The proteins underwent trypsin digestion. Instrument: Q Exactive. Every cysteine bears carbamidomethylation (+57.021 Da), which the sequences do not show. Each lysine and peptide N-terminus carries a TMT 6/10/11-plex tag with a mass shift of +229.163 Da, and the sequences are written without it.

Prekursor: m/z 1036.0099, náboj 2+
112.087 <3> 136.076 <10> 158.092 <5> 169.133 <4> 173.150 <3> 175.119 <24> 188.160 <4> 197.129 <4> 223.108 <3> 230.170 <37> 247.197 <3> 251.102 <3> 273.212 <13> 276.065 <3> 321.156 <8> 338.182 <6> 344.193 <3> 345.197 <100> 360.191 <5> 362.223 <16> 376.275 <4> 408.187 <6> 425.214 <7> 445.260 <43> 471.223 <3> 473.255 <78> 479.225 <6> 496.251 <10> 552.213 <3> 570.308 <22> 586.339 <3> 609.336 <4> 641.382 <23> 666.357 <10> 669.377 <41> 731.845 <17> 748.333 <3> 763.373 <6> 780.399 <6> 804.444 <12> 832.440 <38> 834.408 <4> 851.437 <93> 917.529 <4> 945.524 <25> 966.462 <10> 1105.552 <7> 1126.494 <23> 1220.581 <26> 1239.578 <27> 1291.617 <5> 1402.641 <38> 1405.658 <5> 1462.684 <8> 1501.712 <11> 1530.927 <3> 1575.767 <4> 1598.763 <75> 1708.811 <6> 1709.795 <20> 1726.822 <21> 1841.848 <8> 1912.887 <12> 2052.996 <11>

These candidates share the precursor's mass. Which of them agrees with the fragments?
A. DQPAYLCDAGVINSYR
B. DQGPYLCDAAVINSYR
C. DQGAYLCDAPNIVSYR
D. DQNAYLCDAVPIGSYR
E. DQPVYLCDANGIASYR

DQPVYLCDANGIASYR (E).

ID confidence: secure, 99%
Marked peaks:
175.119: y1
338.182: y2
425.214: y3
496.251: y4
609.336: y5
666.357: y6
780.399: y7
851.437: y8
966.462: y9
1126.494: y10
1239.578: y11
1402.641: y12
1501.712: y13
1598.763: y14
1726.822: y15
345.197: b1
473.255: b2
570.308: b3
669.377: b4
832.440: b5
945.524: b6
1105.552: b7
1220.581: b8
1291.617: b9
1405.658: b10
1462.684: b11
1575.767: b12
158.092: y1-NH3
321.156: y2-NH3
408.187: y3-NH3
479.225: y4-NH3
763.373: y7-NH3
834.408: y8-NH3
1708.811: y15-H2O
1709.795: y15-NH3
445.260: a2
641.382: a4
804.444: a5
917.529: a6
169.133: int. PV-CO
197.129: int. PV
223.108: int. SY-CO
251.102: int. SY
276.065: int. CD
360.191: int. PVY
552.213: int. YLCD
748.333: int. PVYLCD
112.087: Imm-R-NH3
136.076: Imm-Y
230.170: intact tag